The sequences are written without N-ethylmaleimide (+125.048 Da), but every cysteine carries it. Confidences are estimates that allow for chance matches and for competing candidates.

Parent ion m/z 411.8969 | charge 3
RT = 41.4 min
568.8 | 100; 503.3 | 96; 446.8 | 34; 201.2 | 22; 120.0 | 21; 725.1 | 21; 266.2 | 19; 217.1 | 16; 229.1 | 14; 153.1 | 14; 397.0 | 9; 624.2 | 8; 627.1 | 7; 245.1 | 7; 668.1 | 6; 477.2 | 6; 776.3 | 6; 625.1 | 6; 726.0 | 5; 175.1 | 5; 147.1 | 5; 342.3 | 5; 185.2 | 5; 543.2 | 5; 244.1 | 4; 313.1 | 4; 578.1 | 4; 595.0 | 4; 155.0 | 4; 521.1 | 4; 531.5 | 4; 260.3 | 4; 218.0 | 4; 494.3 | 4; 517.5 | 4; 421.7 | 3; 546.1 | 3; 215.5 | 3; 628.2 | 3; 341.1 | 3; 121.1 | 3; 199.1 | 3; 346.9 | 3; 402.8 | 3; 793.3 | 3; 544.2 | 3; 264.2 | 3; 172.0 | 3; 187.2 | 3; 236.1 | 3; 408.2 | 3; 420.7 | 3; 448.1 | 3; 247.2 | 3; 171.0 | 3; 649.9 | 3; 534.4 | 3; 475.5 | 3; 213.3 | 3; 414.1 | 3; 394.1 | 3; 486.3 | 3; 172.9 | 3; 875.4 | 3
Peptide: PMIVFDTVRR
Posterior probability: 99%
Not ruled out: none found
Modifications: none; Molecular formula: C55H92N16O14S; Theoretical neutral mass: 1232.6700 Da; Precursor mass error: -0.9 ppm; Cleavages seen: 6 of 9; Order taken from the database: F5-D6, T7-R9
Peak identities: 120.0 is imm(F) | 175.1 is y1 | 201.2 is a2 | 229.1 is b2 | 266.2 is y4(2+) | 342.3 is b3 | 397.0 is y6(2+) | 446.8 is y7(2+) | 503.3 is y8(2+) | 531.5 is y4 | 568.8 is y9(2+)

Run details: Protease for the digest: trypsin. Spectra were recorded on Orbitrap Fusion Lumos using HCD fragmentation. Fragment masses are of low resolution, good to about 0.5 m/z.